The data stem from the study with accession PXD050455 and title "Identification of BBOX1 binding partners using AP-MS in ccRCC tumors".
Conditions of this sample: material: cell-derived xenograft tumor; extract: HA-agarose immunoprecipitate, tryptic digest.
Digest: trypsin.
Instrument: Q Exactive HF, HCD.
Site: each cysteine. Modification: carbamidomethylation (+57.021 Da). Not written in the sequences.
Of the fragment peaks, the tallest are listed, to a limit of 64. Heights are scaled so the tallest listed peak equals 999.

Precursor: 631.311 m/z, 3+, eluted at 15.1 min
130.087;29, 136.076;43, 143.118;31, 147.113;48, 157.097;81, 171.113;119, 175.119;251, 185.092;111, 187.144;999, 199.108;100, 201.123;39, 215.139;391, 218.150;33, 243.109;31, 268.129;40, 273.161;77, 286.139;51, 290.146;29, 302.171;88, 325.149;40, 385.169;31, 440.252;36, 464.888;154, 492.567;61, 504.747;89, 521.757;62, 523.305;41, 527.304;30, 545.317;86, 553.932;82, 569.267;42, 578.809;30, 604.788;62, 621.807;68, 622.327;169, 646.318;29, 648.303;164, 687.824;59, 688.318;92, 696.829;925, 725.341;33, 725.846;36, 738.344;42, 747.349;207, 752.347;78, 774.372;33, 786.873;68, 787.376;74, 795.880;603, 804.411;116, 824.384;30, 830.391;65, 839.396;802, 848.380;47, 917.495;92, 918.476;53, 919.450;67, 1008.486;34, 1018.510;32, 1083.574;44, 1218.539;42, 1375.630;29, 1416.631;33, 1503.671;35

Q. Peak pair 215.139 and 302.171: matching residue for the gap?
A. Observed 87.032, residue mass 87.032, matched to serine (S).

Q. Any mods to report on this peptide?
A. No, nothing to report.

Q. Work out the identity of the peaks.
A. 175.119 is y1+ +R, 290.146 is y2+ +D, 545.317 is y4+ +VR, 273.161 is y4++, 1008.486 is y8+, 504.747 is y8++, 569.267 is y9++ +E, 604.788 is y10++ +A, 648.303 is y11++ +S, 696.829 is y12++ +P, 747.349 is y13++ +T, 795.880 is y14++ +P, 839.396 is y15++ +S, 215.139 is b2+ +TL, 302.171 is b3+ +S, 527.304 is y4-H2O+, 1375.630 is y12-NH3+, 687.824 is y12-H2O++, 688.318 is y12-NH3++, 738.344 is y13-H2O++, 786.873 is y14-H2O++, 830.391 is y15-H2O++, 187.144 is a2+, 157.097 is int SP-CO, 171.113 is int PT-CO, 185.092 is int SP, 199.108 is int PT, 201.123 is int LS, 268.129 is int SPT-H2O, 286.139 is int SPT, 385.169 is int PSAE, 136.076 is immonium Y, 787.376 is y14-H2O++ isotope

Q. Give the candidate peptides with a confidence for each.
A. TLSPTPSAEGYQDVRDR, 0.99

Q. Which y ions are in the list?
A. y1, y2, y4, y8, y9, y10, y11, y12, y13, y14 and y15.

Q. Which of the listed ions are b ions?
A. b2 and b3.

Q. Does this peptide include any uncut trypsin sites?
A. Yes, 1; the enzyme did not cut after R15.